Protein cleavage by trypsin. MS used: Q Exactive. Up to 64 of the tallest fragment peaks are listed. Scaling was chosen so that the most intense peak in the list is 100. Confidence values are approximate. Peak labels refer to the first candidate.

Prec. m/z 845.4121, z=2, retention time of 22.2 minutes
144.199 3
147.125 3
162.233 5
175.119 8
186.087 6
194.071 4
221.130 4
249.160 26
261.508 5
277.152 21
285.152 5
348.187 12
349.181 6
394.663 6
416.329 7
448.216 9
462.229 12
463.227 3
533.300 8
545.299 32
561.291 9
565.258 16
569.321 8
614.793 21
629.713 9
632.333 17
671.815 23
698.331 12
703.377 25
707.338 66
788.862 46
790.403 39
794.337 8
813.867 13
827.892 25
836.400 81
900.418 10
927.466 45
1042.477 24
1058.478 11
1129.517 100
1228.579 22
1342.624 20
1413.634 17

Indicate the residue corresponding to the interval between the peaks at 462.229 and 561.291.
It works out to 99.062, which fits valine (V) (residue mass 99.068).

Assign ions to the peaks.
  175.119 y1
  349.181 y3
  545.299 y5
  632.333 y6
  703.377 y7
  790.403 y8
  927.466 y9
  1042.477 y10
  1129.517 y11
  565.258 y11 2+
  1228.579 y12
  614.793 y12 2+
  1342.624 y13
  671.815 y13 2+
  1413.634 y14
  707.338 y14 2+
  788.862 y15 2+
  277.152 b2
  348.187 b3
  462.229 b4
  561.291 b5
  900.418 b8
  1058.478 b10
  698.331 y14-H2O 2+
  249.160 a2
  836.400 parent-H2O 2+
  186.087 int. AN
  285.152 int. ANV
  448.216 int. YANV

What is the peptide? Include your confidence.
IYANVSDHSASPVSSR 0.99

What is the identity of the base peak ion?
The peak at m/z 1129.517 comes from y11, that is, the last 11 residues (SDHSASPVSSR), charge 1+.

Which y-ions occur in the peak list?
y1, y3, y5, y6, y7, y8, y9, y10, y11, y12, y13, y14 and y15.

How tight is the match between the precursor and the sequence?
We calculate m/z 845.4132, so the error is -1.3 ppm.